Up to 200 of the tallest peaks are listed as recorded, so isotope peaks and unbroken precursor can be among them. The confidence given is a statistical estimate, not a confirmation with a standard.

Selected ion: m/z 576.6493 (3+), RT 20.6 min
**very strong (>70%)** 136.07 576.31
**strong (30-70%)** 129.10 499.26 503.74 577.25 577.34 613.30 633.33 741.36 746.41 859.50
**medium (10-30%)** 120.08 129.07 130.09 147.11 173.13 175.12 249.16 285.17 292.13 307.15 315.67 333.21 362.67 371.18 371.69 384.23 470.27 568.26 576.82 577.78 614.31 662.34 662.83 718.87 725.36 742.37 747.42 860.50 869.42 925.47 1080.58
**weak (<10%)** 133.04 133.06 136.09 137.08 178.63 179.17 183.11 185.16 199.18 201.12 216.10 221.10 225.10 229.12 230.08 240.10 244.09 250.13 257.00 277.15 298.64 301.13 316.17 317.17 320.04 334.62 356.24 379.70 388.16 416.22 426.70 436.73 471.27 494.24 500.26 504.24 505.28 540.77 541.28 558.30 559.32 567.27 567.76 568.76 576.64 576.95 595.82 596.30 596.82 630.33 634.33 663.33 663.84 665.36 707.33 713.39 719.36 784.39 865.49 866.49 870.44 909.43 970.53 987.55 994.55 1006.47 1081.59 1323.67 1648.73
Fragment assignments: y1-H2O at 129.10, y1-NH3 at 130.09, immonium Y at 136.07, immonium Y isotope at 137.08, y1 at 147.11, int HS at 225.10, int DN at 230.08, int LY-CO at 249.16, b4 2+ at 250.13, int LY at 277.15, b2 at 285.17, b5-NH3 2+ at 298.64, int YH at 301.13, b5 2+ at 307.15, y5 2+ at 317.17, y3 at 333.21, a3 at 356.24, b6-NH3 2+ at 362.67, b6 2+ at 371.18, b6 2+ isotope at 371.69, b3 at 384.23, b7-NH3 2+ at 426.70, y4 at 470.27, y4 isotope at 471.27, b4 at 499.26, b4 isotope at 500.26, y9 2+ at 558.30, prec 3+ at 576.64, b5 at 613.30, b5 isotope at 614.31, y5 at 633.33, y5 isotope at 634.33, b6 at 741.36, b6 isotope at 742.37, y6 at 746.41, y6 isotope at 747.42, y7 at 859.50, y7 isotope at 860.50, b7 at 869.42, y8-NH3 at 970.53, y8 at 987.55
Call: RQVDNQQLLYHSVK, probability 90%
Modifications: none; Calculated mass: 1726.9115 Da; Intensity explained: 47%; Cleavages seen: 11 of 13; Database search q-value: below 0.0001; Source protein: AP complex subunit beta (apb-1, Q9N4F3); Organism: Caenorhabditis elegans; Order not shown by the fragments: R1-Q2, S12-V13

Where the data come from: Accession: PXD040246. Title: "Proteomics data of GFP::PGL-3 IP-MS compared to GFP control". The sample was sourced from Caenorhabditis elegans. Experimental condition: material: embryos; treatment: heat stress (26 °C); extract: GFP-Trap immunoprecipitation. Cleavage enzyme: trypsin. Instrument: Orbitrap Exploris 480 (fragmentation by HCD).